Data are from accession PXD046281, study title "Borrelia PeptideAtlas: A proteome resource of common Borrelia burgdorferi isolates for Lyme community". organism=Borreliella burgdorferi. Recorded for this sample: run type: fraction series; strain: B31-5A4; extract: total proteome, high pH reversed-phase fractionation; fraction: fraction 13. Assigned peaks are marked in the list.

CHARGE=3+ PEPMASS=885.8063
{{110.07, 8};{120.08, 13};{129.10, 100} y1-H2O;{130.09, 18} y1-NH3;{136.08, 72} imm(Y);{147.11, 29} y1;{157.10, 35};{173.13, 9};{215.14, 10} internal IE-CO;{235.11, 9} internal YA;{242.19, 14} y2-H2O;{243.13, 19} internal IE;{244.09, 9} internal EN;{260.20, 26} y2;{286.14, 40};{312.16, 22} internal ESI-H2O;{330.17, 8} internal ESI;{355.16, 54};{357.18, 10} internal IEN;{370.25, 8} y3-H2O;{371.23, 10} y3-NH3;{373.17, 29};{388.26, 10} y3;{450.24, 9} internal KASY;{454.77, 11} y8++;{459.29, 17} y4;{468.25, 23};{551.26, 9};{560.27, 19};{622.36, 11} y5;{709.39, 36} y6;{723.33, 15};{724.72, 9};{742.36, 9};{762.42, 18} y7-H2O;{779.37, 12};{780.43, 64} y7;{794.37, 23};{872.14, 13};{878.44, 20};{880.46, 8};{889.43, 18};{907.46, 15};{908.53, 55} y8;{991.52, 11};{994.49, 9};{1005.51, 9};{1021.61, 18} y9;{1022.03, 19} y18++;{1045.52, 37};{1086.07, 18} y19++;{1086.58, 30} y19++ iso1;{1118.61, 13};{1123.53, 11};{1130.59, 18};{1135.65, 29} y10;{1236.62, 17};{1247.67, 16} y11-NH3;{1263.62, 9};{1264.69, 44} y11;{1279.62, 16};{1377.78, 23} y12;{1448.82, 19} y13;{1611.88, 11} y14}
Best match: [Acetyl]-LESIKNSTEYAIENLKASYAQIK
ID confidence: strong, 85%
PTMs: acetylation on the N-terminus
Elemental formula: C118H191N29O40
Calculated mass: 2654.3803 Da
Precursor error: +6.3 ppm
Matched intensity: 61%
Bond coverage: 16 of 22
Precursor neutral mass: 2654.397 Da